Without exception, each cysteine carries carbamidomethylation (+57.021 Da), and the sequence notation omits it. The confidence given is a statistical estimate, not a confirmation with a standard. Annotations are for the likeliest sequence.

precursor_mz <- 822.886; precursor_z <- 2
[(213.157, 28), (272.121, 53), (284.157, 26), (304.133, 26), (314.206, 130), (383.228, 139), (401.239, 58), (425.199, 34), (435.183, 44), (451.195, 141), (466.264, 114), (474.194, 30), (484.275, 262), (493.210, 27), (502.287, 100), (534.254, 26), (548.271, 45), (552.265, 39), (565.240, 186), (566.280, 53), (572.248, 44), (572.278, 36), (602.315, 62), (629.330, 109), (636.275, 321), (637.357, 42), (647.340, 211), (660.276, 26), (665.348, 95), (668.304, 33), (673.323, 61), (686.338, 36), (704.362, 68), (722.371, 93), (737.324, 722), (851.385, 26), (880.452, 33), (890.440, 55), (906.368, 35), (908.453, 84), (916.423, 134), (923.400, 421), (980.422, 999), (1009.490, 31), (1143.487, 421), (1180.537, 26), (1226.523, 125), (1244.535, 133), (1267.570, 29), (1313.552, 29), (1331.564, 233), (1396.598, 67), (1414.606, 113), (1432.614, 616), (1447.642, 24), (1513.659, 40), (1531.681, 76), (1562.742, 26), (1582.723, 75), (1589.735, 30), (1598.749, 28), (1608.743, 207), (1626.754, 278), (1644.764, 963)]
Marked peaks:
213.157: b2
314.206: b3
383.228: b4-H2O
401.239: b4
451.195: y3
484.275: b5-H2O
502.287: b5
565.240: y4
572.248: y9++
572.278: y5-CH4SO
636.275: y5
637.357: a6
647.340: b6-H2O
665.348: b6
673.323: y6-CH4SO
704.362: b7-H2O
722.371: b7
737.324: y6
880.452: a8
890.440: b8-H2O
906.368: y7-NH3
908.453: b8
916.423: y8-CH4SO
923.400: y7
980.422: y8
1009.490: b9
1143.487: y9
1180.537: y10-CH4SO
1226.523: y10-H2O
1244.535: y10
1267.570: y11-CH4SO
1313.552: y11-H2O
1331.564: y11
1414.606: y12-H2O
1432.614: y12
1513.659: y13-H2O
1531.681: y13
1644.764: prec
Hits:
#1 IVTSTYGWTANM(ox)ER (confidence 0.99)
Formula: C71H109N19O24S | Monoisotopic mass: 1643.7614 Da | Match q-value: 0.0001

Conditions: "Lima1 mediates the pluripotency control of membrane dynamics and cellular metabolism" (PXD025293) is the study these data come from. The sample was sourced from Mus musculus. Conditions of this sample: treatment: proximity-dependent biotinylation of Lima1 interactors; extract: anti-biotin antibody enrichment of biotinylated peptides. Proteolysis: trypsin. The instrument was timsTOF Pro. These are deconvoluted peaks, so an ion of higher charge, the precursor included, can appear at its 1+ m/z.